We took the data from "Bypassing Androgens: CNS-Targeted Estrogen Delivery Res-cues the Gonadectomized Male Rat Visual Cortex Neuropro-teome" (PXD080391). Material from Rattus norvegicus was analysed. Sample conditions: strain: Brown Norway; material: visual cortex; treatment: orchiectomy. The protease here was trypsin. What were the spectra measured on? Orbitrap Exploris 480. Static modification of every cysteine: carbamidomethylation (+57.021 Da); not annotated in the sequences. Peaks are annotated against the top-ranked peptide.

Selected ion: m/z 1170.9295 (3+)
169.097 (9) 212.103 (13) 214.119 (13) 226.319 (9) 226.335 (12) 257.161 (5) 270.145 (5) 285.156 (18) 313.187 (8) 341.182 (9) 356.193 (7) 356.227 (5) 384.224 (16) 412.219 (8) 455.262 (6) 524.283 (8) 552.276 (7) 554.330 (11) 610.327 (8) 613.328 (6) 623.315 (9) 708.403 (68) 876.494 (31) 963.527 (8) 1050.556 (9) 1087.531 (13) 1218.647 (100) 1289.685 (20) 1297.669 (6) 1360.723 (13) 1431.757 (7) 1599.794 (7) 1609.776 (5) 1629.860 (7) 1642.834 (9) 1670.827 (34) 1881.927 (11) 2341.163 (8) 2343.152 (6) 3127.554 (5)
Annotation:
169.097	internal-AP
212.103	internal-PN
214.119	b3
257.161	a4
270.145	internal-TAP
285.156	b4
313.187	internal-AAAV
341.182	internal-PTAA
356.227	a5
384.224	b5
412.219	internal-PLGSG
455.262	b6
524.283	b7-H2O
552.276	internal-PNPTAA
554.330	y6
613.328	b8
708.403	y8
876.494	y10
963.527	y11
1050.556	y12
1087.531	b12
1218.647	y14
1289.685	y15
1297.669	b14
1360.723	y16
1431.757	y17
1599.794	b18
1629.860	y19
1642.834	a19
1670.827	b19
1881.927	b21
3127.554	y35
Putative peptide: AAAAVASAASCRPLGSGTAPNPTAAAPASSPAPGPGPVGK, very likely, 90%